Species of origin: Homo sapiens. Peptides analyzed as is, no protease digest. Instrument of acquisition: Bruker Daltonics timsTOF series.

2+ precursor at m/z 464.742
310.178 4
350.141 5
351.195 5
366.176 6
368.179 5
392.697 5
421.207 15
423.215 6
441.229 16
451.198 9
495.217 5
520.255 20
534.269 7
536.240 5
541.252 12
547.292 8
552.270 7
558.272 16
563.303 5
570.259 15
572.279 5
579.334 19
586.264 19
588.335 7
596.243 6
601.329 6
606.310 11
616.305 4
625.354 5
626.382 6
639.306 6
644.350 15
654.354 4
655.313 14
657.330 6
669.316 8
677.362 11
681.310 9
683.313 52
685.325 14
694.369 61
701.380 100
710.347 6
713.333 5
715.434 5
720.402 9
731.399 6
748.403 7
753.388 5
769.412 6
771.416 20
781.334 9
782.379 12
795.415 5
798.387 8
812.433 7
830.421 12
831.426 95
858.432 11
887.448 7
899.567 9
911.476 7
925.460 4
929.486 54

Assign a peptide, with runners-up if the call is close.
  PHDIGYVK	99%

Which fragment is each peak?
831.426 (y7+); 694.369 (y6+); 683.313 (b6+); 520.255 (b5+); 579.334 (y5+); 655.313 (a6+); 782.379 (b7+); 677.362 (y6-NH3+); 366.176 (HDI internal); 350.141 (b3+)

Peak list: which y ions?
y5, y6 and y7.